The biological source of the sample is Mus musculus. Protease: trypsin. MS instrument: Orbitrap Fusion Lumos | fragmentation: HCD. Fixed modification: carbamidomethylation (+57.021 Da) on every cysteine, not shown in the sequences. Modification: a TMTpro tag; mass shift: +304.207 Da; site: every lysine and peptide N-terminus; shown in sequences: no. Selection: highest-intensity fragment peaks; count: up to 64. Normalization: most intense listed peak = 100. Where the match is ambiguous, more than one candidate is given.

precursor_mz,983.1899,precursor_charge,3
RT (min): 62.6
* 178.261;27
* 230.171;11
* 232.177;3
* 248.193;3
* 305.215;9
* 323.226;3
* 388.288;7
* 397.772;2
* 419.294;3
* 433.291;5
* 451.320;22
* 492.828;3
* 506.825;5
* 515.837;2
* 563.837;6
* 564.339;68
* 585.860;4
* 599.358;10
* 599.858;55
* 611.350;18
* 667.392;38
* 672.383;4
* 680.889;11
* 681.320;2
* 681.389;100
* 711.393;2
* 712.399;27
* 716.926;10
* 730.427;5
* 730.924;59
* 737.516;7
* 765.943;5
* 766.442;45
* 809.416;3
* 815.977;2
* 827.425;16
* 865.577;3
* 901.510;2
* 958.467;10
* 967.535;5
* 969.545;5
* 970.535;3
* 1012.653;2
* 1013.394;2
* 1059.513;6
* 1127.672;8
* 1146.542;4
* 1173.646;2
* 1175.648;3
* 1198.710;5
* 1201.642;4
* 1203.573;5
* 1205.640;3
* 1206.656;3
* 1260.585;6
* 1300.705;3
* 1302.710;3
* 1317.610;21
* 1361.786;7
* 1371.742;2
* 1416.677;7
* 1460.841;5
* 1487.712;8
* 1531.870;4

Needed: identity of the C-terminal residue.
Lysine, K.

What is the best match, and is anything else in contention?
KGAFDAYVAVGGGSTMDTCK
Match confidence: 0.99

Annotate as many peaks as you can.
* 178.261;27 [?]
* 230.171;11 [?]
* 232.177;3 [?]
* 248.193;3 [?]
* 305.215;9 [intact tag]
* 323.226;3 [?]
* 388.288;7 [?]
* 397.772;2 [b2++]
* 419.294;3 [?]
* 433.291;5 [b3++]
* 451.320;22 [y1]
* 492.828;3 [?]
* 506.825;5 [b4++]
* 515.837;2 [?]
* 563.837;6 [?]
* 564.339;68 [b5++]
* 585.860;4 [?]
* 599.358;10 [?]
* 599.858;55 [b6++]
* 611.350;18 [y2]
* 667.392;38 [?]
* 672.383;4 [b7-H2O++]
* 680.889;11 [?]
* 681.320;2 [?]
* 681.389;100 [b7++]
* 711.393;2 [?]
* 712.399;27 [y3]
* 716.926;10 [?]
* 730.427;5 [?]
* 730.924;59 [b8++]
* 737.516;7 [b1]
* 765.943;5 [?]
* 766.442;45 [b9++]
* 809.416;3 [y4-H2O]
* 815.977;2 [b10++]
* 827.425;16 [y4]
* 865.577;3 [b3]
* 901.510;2 [b13++]
* 958.467;10 [y5]
* 967.535;5 [?]
* 969.545;5 [?]
* 970.535;3 [?]
* 1012.653;2 [b4]
* 1013.394;2 [?]
* 1059.513;6 [y6]
* 1127.672;8 [b5]
* 1146.542;4 [y7]
* 1173.646;2 [?]
* 1175.648;3 [?]
* 1198.710;5 [b6]
* 1201.642;4 [?]
* 1203.573;5 [y8]
* 1205.640;3 [?]
* 1206.656;3 [?]
* 1260.585;6 [y9]
* 1300.705;3 [?]
* 1302.710;3 [?]
* 1317.610;21 [y10]
* 1361.786;7 [?]
* 1371.742;2 [?]
* 1416.677;7 [y11]
* 1460.841;5 [b8]
* 1487.712;8 [y12]
* 1531.870;4 [b9]

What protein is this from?
Hydroxyacid-oxoacid transhydrogenase, mitochondrial (Adhfe1, Q8R0N6), residues 126 to 145.

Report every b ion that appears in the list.
b1, b2, b3, b4, b5, b6, b7, b8, b9, b10 and b13.

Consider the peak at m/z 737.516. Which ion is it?
m/z 737.516 is b1: the first residue (K), charge 1+.

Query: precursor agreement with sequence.
Calc. m/z 983.1873, error +2.6 ppm.